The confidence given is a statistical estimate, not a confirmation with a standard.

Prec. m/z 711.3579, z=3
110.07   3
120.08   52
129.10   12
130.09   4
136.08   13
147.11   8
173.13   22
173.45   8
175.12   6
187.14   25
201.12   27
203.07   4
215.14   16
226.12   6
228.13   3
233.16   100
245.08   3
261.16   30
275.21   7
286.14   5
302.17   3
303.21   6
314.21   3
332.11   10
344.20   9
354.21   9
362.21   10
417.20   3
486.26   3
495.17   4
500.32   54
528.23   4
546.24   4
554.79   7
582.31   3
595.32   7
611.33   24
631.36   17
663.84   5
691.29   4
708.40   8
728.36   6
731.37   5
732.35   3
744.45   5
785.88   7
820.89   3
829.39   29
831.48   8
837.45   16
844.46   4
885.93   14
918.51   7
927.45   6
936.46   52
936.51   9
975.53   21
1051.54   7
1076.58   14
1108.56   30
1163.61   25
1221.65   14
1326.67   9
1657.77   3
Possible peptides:
1. FITLSDEYSTGSSIMPQKK | almost certain, 99%
Mods: none | Molecular formula: C94H150N22O32S | Theoretical neutral mass: 2131.0507 Da | Intensity explained: 78% | Cleavages seen: 16 of 18 | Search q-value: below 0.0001 | Source protein: Argininosuccinate lyase (argH, A0AA86DZ44) | Taxon: Sulfurospirillum multivorans
Ions assigned:
120.08,Imm-F
129.10,y1-H2O
130.09,y1-NH3
136.08,Imm-Y
147.11,y1
173.13,internal LS-CO
187.14,internal IT-CO
201.12,internal LS
203.07,internal SD
215.14,internal IT
226.12,internal PQ
233.16,a2
245.08,internal DE
261.16,b2
275.21,y2
302.17,internal TLS
332.11,internal SDE
344.20,b3-H2O
354.21,internal PQK
362.21,b3
417.20,internal TLSD
495.17,internal SDEY
500.32,y4
582.31,y11++
631.36,y5
663.84,y12++
728.36,y13++
744.45,y6
785.88,y14++
829.39,y15++
831.48,y7
885.93,y16++
918.51,y8
927.45,y17-H2O++
936.46,y17++
975.53,y9
1076.58,y10
1163.61,y11
1326.67,y12
1657.77,y15

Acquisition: Species listed for the study: Sulfurospirillum multivorans and Sulfurospirillum cavolei NBRC 109482. Experimental condition: material: cells; extract: crude extract, short SDS gel cleanup. The enzyme used for digestion was trypsin. Spectra were acquired by HCD fragmentation; the instrument was Orbitrap Fusion.